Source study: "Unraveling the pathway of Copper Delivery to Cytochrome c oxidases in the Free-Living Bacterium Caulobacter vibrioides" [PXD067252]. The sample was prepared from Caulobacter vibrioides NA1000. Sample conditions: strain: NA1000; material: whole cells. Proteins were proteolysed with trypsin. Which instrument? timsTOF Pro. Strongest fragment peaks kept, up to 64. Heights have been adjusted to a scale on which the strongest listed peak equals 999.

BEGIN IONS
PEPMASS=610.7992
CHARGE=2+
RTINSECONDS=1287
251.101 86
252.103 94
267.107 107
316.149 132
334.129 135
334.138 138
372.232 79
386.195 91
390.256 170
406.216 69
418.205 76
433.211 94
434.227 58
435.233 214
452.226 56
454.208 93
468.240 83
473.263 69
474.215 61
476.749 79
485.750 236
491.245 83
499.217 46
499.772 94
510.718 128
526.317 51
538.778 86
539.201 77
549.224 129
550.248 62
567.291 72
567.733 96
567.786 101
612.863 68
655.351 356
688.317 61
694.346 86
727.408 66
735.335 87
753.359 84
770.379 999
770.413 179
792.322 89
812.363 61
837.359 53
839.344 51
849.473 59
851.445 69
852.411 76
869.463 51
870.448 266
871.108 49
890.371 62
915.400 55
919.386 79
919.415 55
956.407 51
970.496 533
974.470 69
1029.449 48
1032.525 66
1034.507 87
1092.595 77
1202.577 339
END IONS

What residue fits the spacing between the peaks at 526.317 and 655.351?
The observed gap, 129.034, agrees with the residue mass of glutamate (E), 129.043.

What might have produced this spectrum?
SYTVDEHTLR (confident, 99%)

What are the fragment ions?
251.10 → b2
267.11 → int. EH
316.15 → int. TVD
334.14 → b3-H2O
433.21 → b4-H2O
435.23 → y7++
476.75 → y8-H2O++
485.75 → y8++
526.32 → y4
567.29 → y9++
655.35 → y5
753.36 → y6-NH3
770.38 → y6
851.45 → y7-H2O
852.41 → y7-NH3
869.46 → y7
915.40 → b8-H2O
970.50 → y8

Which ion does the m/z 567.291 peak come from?
m/z 567.291 is identified as y9++, representing the last 9 residues (YTVDEHTLR), charge 2+.